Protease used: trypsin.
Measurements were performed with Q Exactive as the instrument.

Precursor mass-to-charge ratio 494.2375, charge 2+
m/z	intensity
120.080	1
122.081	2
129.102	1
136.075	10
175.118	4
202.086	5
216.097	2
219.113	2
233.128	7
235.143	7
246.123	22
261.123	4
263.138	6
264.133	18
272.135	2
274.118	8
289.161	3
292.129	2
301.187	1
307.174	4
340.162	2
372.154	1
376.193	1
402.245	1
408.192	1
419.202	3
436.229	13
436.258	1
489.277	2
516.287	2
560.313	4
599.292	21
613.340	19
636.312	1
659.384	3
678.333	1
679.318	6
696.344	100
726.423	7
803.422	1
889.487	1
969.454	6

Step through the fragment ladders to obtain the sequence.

The precursor is at m/z 494.2375, its charge is 2+, and its neutral mass is 986.460 Da.

Start at 19.018 (water plus a proton) and follow the y series from the C-terminus:
y1 175.118: +156.100 = R
y2 289.161: +114.043 = N
y3 436.229: +147.068 = F
y4 599.292: +163.063 = Y
y5 696.344: +97.052 = P
MH+ - last y ion: 291.12 = a gap that fits Q + Y (order open)

Reading, N- to C-terminus: <291.12>PYFNR (unresolved stretches are given as masses).

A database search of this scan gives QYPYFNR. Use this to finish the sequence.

291.12 = QY (calculated 291.122)
The peptide's calculated mass is 986.461 Da.

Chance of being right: 99%
Identified fragments: 120.080 F immonium, 136.075 Y immonium, 175.118 y1, 233.128 int. YP-CO, 261.123 int. YP, 264.133 a2, 272.135 y2-NH3, 274.118 b2-H2O, 289.161 y2, 292.129 b2, 340.162 y5-NH3++, 372.154 b3-NH3, 408.192 int. PYF, 419.202 y3-NH3, 436.229 y3, 599.292 y4, 679.318 y5-NH3, 696.344 y5